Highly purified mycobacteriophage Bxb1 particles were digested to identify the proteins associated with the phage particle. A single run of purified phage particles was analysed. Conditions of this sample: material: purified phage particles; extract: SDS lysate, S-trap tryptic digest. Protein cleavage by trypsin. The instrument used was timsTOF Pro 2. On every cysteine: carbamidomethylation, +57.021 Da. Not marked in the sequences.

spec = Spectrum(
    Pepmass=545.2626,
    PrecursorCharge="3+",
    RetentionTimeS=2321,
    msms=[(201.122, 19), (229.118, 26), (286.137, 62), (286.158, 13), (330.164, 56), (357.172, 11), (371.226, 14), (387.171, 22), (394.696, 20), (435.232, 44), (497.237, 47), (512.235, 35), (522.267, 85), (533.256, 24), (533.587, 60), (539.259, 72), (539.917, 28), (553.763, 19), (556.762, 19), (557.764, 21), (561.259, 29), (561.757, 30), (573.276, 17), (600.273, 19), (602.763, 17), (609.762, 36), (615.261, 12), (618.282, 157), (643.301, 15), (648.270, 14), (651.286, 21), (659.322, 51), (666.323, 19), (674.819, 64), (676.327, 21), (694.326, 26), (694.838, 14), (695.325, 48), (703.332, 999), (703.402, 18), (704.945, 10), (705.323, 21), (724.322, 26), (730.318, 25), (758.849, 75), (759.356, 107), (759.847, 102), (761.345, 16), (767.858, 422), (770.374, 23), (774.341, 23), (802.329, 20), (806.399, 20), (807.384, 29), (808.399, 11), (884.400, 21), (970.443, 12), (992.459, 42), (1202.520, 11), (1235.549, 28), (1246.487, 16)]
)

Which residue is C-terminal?
It is arginine (R).

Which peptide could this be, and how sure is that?
VEGLNEWFHSPYR, 0.99

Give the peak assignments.
201.122 -> a2 | 229.118 -> b2 | 286.137 -> b3 | 330.164 -> y5^2 | 357.172 -> int LNE | 394.696 -> y6-18^2 | 435.232 -> y3 | 512.235 -> y12^3 | 522.267 -> y4 | 539.259 -> prec-18^3 | 556.762 -> b9^2 | 561.259 -> y8^2 | 561.757 -> y8^2 M+1 | 600.273 -> b10^2 | 609.762 -> y9-17^2 | 618.282 -> y9^2 | 659.322 -> y5 | 674.819 -> y10^2 | 694.326 -> y11-18^2 | 703.332 -> y11^2 | 730.318 -> b12^2 | 758.849 -> y12-18^2 | 759.356 -> y12-17^2 | 767.858 -> y12^2 | 806.399 -> y6 | 992.459 -> y7 | 1235.549 -> y9